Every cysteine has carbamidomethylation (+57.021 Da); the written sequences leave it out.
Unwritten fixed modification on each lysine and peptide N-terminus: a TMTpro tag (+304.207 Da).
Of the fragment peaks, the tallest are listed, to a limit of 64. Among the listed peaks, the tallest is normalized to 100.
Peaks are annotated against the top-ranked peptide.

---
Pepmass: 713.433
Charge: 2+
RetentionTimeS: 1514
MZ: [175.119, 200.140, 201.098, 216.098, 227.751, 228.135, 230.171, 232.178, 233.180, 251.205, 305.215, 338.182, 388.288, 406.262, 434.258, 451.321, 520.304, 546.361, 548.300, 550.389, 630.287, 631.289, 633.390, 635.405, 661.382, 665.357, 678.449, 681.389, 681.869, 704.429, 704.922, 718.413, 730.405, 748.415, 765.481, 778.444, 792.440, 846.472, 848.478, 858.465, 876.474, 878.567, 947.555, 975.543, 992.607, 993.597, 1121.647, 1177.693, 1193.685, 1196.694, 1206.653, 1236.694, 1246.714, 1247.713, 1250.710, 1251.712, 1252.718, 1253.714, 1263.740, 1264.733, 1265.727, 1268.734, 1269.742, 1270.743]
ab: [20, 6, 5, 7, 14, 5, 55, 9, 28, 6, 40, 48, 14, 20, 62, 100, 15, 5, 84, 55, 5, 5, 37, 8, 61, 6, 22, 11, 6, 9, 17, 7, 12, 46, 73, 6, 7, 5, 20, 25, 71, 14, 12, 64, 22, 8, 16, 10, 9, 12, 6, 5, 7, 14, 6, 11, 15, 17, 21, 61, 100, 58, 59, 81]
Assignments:
451.32: y1
550.39: y2
678.45: y3
765.48: y4
878.57: y5
992.61: y6
434.26: b1
548.30: b2
661.38: b3
748.42: b4
876.47: b5
975.54: b6
730.41: b4-18
858.47: b5-18
406.26: a1
520.30: a2
633.39: a3
848.48: a5
947.56: a6
704.43: parent-18^2+
704.92: parent-17^2+
200.14: internal NI-28
216.10: internal SQ
228.14: internal NI
305.22: tag ion
Shortlist: {"ENISQVK": 0.99}
Molecular formula: C50[13C]14H110N12[15N]4O19; Monoisotopic mass: 1424.8484 Da; Share of listed intensity explained: 53%; Backbone bonds with an ion: 6 of 6; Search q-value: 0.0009; Precursor neutral mass: 1424.851 Da

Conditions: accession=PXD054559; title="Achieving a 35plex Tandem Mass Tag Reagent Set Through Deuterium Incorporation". Sampled organism(s): Homo sapiens. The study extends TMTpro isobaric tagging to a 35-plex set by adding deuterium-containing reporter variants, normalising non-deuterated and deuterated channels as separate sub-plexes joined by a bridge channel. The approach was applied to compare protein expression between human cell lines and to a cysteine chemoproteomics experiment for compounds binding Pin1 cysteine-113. Experimental condition: material: cells. The digesting enzyme was trypsin. Fragmentation = HCD.